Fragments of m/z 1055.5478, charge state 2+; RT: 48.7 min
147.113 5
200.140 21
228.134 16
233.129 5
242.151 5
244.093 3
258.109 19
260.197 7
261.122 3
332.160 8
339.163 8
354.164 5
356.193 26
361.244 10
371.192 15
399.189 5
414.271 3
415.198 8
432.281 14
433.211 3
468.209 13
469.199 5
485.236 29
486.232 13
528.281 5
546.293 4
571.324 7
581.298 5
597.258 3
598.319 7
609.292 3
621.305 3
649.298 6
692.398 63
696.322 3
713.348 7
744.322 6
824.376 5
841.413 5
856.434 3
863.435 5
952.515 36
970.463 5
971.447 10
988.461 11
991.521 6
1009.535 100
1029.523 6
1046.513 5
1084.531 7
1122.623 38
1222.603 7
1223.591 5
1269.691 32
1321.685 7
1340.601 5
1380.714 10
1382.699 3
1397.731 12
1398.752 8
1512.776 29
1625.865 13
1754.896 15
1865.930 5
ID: NLQELDQFLGPYPYATLK (almost certain)
PTMs: none; Molecular formula: C99H148N22O29; Monoisotopic mass: 2109.0783 Da; Source protein: Protein AAR2 homolog (AAR2, Q9Y312); Position in protein: 114-131; Taxon: Homo sapiens
Identified fragments:
y1+: 147.113
a2+: 200.140
b2+: 228.134
int(PY-CO): 233.129
int(LQ): 242.151
int(DQ): 244.093
int(QE): 258.109
y2+: 260.197
int(PY): 261.122
int(PYA): 332.160
b3-NH3+: 339.163
b3+: 356.193
y3+: 361.244
int(LQE): 371.192
y4-H2O+: 414.271
int(GPYP): 415.198
y4+: 432.281
int(PYAT): 433.211
b4-NH3+: 468.209
b4+: 485.236
int(PYATL): 546.293
b5-NH3+: 581.298
b5+: 598.319
y6+: 692.398
b6-NH3+: 696.322
b6+: 713.348
b7-NH3+: 824.376
b7+: 841.413
y8+: 952.515
b8-H2O+: 970.463
b8-NH3+: 971.447
y9-H2O+: 991.521
y9+: 1009.535
b9-NH3+: 1084.531
y10+: 1122.623
y11+: 1269.691
y12-NH3+: 1380.714
y12+: 1397.731
y13+: 1512.776
y14+: 1625.865
y15+: 1754.896
y16-NH3+: 1865.930

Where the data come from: The biological source of the sample is Homo sapiens. The sample: run type: fraction series; strain: Hep3B; material: cells; health: hepatocellular carcinoma; method: Q Exactive, data-dependent LC-MS/MS; fraction: fraction 12. Fragmentation | HCD.